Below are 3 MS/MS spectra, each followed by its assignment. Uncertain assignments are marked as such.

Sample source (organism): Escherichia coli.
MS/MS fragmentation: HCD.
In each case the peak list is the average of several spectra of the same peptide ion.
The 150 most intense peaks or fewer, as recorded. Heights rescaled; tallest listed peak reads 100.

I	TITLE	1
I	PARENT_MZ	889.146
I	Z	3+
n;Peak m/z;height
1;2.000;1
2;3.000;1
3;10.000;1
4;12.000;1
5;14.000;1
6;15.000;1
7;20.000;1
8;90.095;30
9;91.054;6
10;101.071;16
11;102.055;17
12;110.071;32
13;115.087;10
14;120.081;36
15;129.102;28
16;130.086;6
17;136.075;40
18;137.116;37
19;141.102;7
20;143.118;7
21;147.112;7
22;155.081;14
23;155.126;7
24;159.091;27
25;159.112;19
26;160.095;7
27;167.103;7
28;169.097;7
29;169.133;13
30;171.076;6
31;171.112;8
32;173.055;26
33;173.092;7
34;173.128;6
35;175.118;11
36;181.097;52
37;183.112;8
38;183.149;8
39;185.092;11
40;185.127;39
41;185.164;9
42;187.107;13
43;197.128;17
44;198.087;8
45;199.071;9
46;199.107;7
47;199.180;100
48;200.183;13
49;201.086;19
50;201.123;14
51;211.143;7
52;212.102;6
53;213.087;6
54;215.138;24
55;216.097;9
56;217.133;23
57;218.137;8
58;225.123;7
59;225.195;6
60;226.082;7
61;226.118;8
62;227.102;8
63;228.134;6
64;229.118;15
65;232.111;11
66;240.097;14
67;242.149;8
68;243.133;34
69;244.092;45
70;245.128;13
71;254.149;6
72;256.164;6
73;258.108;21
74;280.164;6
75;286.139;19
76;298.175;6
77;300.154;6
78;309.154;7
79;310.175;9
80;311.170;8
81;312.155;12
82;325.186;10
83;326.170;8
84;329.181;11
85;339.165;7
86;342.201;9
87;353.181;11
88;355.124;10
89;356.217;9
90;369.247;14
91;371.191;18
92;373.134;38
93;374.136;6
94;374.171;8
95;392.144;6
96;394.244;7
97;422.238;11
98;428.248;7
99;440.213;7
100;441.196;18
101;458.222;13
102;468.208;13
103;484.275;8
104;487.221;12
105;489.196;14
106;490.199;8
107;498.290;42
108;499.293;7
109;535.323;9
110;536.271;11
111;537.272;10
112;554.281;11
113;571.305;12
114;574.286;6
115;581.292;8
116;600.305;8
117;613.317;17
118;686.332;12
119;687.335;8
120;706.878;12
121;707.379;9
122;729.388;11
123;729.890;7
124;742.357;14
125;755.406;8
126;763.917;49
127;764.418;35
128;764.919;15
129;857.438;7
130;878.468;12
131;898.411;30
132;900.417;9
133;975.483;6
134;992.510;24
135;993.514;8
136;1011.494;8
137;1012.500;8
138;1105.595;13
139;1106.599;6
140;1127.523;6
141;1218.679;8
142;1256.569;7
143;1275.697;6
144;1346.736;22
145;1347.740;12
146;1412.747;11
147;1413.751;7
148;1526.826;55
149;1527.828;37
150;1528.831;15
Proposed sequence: IIDGAELLIPM(cam)AGLINK(cam)EDELAR(cam)
Confidence in the match: doubtful
Runners-up: ALENDQLVIHYQPKITWRGEVR (doubtful); (cam)-IIDGAELLIPM(cam)AGLINKEDELAR(cam) (doubtful); IIDGAELLIPM(cam)AGLINKEDE(cam)LAR(cam) (doubtful)
Fragment annotation, taking the likeliest candidate: 342.201 (b3), 536.271 (y8-NH3++), 581.292 (b6-H2O), 199.180 (a2), 102.055 (immonium E), 200.183 (a2 isotope)

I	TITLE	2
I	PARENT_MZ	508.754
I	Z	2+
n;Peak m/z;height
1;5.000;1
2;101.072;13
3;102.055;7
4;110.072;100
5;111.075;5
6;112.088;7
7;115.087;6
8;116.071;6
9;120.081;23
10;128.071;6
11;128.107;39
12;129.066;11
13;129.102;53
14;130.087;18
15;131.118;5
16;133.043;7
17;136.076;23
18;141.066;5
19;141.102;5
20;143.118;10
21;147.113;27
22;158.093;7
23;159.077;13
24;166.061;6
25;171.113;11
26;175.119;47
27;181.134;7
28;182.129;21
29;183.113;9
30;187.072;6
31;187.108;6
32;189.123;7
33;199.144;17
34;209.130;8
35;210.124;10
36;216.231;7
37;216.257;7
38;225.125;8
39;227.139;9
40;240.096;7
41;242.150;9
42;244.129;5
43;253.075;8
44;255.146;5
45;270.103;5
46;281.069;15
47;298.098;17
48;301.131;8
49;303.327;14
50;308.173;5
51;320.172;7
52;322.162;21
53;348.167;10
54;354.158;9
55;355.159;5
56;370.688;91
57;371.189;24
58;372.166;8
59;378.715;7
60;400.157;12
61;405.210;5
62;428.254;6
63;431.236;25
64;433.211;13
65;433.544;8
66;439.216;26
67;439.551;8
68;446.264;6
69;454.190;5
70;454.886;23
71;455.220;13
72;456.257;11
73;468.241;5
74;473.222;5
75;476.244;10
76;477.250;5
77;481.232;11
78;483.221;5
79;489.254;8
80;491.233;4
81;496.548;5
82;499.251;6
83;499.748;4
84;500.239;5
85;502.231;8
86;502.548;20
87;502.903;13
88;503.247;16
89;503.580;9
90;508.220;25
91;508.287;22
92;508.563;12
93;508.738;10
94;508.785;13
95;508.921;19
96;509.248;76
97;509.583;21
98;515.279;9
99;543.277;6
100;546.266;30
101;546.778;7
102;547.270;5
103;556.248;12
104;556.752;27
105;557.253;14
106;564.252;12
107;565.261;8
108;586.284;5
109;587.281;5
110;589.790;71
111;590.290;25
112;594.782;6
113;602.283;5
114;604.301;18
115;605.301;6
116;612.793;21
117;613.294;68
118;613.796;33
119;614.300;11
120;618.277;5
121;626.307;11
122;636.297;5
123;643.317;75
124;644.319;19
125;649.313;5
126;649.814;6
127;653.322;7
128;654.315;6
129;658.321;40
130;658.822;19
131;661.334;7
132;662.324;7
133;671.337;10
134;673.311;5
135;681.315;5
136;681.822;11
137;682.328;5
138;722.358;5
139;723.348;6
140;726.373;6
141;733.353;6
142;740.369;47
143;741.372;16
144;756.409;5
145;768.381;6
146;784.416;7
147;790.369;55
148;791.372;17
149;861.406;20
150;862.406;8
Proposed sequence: (ac)-LAGEQATER
Confidence in the match: fairly confident
Theoretical neutral mass: 1015.4934 Da
Intensity explained: 14%
Bond coverage: 7 of 8
Protein's organism: Escherichia coli
Fragment annotation: 175.119 (y1), 405.210 (y3), 476.244 (y4), 604.301 (y5), 733.353 (y6), 790.369 (y7), 861.406 (y8), 227.139 (b2), 158.093 (y1-NH3), 586.284 (y5-H2O), 587.281 (y5-NH3), 209.130 (b2-H2O), 128.107 (a1), 199.144 (a2), 500.239 (parent-NH3++), 101.072 (immonium Q), 102.055 (immonium E), 112.088 (immonium R-NH3), 477.250 (y4 isotope), 605.301 (y5 isotope), 791.372 (y7 isotope), 862.406 (y8 isotope)

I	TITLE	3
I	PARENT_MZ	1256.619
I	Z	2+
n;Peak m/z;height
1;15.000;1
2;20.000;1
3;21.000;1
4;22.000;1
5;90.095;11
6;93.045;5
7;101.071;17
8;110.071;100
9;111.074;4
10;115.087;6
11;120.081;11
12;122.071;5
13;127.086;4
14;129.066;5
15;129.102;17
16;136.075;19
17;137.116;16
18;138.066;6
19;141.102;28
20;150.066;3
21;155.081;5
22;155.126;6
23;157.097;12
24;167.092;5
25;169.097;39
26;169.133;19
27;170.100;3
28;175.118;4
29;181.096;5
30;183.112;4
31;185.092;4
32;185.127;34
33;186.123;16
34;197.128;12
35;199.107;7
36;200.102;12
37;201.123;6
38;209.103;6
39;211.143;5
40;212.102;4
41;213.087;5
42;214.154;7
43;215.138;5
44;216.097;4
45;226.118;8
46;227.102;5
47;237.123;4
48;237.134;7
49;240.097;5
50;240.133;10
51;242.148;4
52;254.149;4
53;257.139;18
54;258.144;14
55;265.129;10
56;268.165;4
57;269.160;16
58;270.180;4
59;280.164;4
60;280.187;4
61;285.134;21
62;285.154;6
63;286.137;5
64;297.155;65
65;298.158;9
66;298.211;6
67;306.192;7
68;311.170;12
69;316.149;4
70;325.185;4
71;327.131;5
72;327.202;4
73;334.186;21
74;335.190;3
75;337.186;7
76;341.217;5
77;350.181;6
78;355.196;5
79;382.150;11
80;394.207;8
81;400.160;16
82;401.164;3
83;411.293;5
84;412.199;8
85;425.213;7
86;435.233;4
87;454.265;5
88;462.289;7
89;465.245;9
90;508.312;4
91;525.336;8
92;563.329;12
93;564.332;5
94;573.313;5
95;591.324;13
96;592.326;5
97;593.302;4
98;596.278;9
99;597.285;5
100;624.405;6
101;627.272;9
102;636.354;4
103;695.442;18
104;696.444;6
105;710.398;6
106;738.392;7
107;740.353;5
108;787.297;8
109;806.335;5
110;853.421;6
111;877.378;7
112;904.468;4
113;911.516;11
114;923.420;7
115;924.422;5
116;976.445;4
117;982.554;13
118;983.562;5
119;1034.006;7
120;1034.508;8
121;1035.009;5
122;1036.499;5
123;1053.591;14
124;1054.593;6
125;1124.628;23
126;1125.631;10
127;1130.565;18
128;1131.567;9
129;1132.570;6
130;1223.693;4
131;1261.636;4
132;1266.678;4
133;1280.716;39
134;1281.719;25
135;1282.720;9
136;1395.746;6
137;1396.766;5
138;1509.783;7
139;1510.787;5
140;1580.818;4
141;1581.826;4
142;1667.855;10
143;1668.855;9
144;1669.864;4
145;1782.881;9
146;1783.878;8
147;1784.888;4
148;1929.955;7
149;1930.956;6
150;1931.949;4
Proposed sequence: GVTPVHFDSANDGVAAASEAVN(deam)LLR(cit)
Confidence in the match: doubtful
Runners-up: GVTPVHFDSAN(deam)DGVAAASEAVN(deam)LLR (doubtful); GVTPVHFDSAN(deam)DGVAAASEAVNLLR(cit) (doubtful)
Protein's organism: Escherichia coli
Fragment annotation, taking the likeliest candidate: 157.097 (b2), 355.196 (b4), 454.265 (b5), 591.324 (b6), 738.392 (b7), 853.421 (b8), 240.133 (b3-H2O), 337.186 (b4-H2O), 573.313 (b6-H2O), 129.102 (a2), 327.202 (a4), 563.329 (a6), 710.398 (a7), 110.071 (immonium H), 120.081 (immonium F), 111.074 (immonium H isotope), 564.332 (a6 isotope), 592.326 (b6 isotope)